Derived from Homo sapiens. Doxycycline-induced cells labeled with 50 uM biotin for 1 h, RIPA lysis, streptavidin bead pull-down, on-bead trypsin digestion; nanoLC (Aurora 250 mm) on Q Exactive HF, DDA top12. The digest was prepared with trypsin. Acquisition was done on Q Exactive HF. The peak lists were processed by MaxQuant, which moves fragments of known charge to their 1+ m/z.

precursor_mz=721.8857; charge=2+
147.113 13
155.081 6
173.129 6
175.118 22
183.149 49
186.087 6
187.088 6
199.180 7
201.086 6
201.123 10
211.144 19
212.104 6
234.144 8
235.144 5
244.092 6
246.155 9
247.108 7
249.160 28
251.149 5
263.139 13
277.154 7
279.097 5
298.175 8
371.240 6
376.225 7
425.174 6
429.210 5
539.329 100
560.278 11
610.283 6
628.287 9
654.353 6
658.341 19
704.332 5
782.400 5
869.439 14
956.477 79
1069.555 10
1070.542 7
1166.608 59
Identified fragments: 173.129 = LS-CO internal | 175.118 = y1 | 183.149 = LP-CO internal | 201.123 = LS internal | 211.144 = LP internal | 244.092 = QD internal | 249.160 = a2 | 277.154 = b2 | 298.175 = PLS internal | 371.240 = y3 | 539.329 = y5 | 628.287 = PLSSQD internal | 654.353 = y6 | 869.439 = y8 | 956.477 = y9 | 1069.555 = y10 | 1166.608 = y11
Assignment: YLPLSSQDPAPVR
Confidence: confident, 99%
Modifications: none
Share of listed intensity explained: 72%
Bonds covered: 8 of 12
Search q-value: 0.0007
Species: Homo sapiens
Precursor neutral mass: 1441.757 Da
Cleavage: one end was not made by the enzyme
Order not shown by the fragments: Y1-L2, S6-Q7, P9-A10, P11-V12